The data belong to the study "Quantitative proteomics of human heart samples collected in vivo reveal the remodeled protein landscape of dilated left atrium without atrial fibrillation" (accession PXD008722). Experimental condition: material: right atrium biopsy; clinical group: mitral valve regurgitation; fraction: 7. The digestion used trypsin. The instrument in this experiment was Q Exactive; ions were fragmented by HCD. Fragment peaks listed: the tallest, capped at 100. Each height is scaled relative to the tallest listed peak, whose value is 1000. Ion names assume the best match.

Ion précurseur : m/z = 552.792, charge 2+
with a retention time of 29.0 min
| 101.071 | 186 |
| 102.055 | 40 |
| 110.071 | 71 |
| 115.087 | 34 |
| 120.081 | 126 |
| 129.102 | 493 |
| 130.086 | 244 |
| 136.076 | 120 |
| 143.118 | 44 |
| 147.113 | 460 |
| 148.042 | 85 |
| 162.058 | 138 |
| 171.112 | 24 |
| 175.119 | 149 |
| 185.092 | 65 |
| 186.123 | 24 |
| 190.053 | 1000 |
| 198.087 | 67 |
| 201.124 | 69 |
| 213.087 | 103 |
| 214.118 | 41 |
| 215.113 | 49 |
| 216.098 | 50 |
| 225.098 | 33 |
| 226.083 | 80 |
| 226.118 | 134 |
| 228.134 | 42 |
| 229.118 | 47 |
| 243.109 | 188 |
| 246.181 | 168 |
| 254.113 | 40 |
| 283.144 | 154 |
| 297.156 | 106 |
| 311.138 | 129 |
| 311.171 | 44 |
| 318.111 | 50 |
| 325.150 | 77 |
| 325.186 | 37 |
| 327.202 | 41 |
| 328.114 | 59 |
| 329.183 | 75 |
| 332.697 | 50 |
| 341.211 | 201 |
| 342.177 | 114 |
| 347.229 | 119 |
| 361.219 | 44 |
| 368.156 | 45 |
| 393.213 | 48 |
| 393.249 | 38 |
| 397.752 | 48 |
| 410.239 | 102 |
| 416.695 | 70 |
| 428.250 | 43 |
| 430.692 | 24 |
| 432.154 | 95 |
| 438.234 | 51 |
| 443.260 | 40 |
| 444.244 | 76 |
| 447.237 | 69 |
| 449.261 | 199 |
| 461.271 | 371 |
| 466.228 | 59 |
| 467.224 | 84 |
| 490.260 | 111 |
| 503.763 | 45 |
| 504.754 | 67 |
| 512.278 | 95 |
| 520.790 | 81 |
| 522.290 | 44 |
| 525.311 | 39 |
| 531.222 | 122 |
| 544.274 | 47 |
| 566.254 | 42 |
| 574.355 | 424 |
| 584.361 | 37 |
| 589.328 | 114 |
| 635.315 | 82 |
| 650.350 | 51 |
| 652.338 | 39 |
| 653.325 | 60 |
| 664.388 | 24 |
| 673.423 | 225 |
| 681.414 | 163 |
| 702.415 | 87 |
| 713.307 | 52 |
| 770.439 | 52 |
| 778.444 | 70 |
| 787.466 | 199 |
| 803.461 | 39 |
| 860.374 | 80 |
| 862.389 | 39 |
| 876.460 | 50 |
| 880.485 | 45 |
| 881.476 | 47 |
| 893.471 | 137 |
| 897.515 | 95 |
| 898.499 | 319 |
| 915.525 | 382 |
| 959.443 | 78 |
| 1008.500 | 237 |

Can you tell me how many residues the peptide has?
The peptide is 9 residues long.

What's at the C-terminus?
Lysine (K)

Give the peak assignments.
y1 +K: 147.113
y2 +V: 246.181
y3 +T: 347.229
y4 +N: 461.271
y5 +I: 574.355
y6 +V: 673.423
y7 +N: 787.466
y8 +Q: 915.525
b1 +[Acetyl]-M[Oxidation]: 190.053
b2 +Q: 318.111
b3 +N: 432.154
b4 +V: 531.222
y1-H2O: 129.102
y1-NH3: 130.086
y4-H2O: 443.260
y4-NH3: 444.244
y7-NH3: 770.439
y8-H2O: 897.515
y8-NH3: 898.499
y8-H2O^2: 449.261
b2-CH4SO: 254.113
b3-CH4SO: 368.156
b4-CH4SO: 467.224
a1: 162.058
precursor-CH4SO^2: 520.790
precursor-NH3^2: 544.274
internal NV-CO: 186.123
internal NT-H2O: 198.087
internal TV: 201.124
internal NV: 214.118
internal QN-CO: 215.113
internal NT: 216.098
internal IN: 228.134
internal QN: 243.109
internal INT-H2O: 311.171
internal NVI: 327.202
internal INT: 329.183
internal QNV: 342.177
internal VINT: 428.250
imm(Q): 101.071

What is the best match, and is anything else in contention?
[Acetyl]-M[Oxidation]QNVINTVK
Probability: 0.99

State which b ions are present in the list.
b1, b2, b3 and b4.

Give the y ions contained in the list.
y1, y2, y3, y4, y5, y6, y7 and y8.

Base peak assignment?
The ion b1 accounts for m/z 190.053: the first residue (M), charge 1+.

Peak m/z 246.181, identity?
The peak at m/z 246.181 is the ion y2, which here means the last 2 residues (VK), charge 1+.